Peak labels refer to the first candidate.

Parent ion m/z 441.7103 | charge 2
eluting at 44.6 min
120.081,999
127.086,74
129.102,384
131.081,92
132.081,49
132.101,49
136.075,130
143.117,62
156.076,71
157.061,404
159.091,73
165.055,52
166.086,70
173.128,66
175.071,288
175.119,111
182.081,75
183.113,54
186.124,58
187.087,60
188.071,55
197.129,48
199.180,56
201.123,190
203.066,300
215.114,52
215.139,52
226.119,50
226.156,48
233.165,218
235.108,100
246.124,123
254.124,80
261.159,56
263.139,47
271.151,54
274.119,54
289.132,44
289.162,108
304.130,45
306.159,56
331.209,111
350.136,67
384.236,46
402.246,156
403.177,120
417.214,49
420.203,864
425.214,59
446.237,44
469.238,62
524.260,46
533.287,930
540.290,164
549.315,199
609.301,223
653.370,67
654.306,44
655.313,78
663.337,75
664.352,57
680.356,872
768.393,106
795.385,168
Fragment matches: y2 306.16 | y3 420.20 | y4 533.29 | y5 680.36 | y6 795.39 | b2 203.07 | b3 350.14 | y2-NH3 289.13 | y3-NH3 403.18 | a2 175.07 | int FI-CO 233.17 | int FI 261.16 | int NR 271.15 | int INR 384.24 | imm(F) 120.08
Suggested sequence: SDFINRM, 99%
PTMs: none; Molecular formula: C37H59N11O12S; Calculated monoisotopic mass: 881.4065 Da; Precursor mass error: -0.6 ppm; Bonds covered: 5 of 6; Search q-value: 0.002; Taxon: Homo sapiens; Measured neutral mass: 881.406 Da; Specificity: one end was not made by the enzyme; Order not shown by the fragments: R6-M7

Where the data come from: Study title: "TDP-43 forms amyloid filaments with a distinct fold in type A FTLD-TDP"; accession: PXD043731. Derived from Homo sapiens. Protein cleavage by chymotrypsin. Recorded with HCD fragmentation (instrument: Orbitrap Eclipse).